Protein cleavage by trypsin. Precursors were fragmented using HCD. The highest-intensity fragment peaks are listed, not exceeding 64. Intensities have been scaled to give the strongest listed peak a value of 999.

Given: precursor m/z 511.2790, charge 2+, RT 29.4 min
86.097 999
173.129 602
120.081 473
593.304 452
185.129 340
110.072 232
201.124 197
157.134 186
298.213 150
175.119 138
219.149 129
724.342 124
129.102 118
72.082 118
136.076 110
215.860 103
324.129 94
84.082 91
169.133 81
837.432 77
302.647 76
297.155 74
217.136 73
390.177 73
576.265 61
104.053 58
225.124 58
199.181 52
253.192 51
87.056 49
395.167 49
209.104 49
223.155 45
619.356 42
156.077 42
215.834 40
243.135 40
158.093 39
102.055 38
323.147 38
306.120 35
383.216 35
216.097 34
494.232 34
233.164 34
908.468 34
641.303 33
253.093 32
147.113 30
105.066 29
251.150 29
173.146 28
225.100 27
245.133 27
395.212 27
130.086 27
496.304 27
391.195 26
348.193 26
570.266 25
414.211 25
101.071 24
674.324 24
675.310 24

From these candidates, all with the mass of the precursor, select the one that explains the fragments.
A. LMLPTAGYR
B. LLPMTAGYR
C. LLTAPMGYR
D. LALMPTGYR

Choice D (LALMPTGYR). b and y ion matches: 3 for A, 2 for B, 3 for C and 8 for D.

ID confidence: secure, 99%
What each peak is:
86.10: imm. L/I
104.05: imm. M
136.08: imm. Y
157.13: a2
158.09: y1-NH3
175.12: y1
185.13: b2
217.14: int LM-CO
245.13: int LM
297.16: y5²⁺
298.21: b3
593.30: y5
724.34: y6
837.43: y7
908.47: y8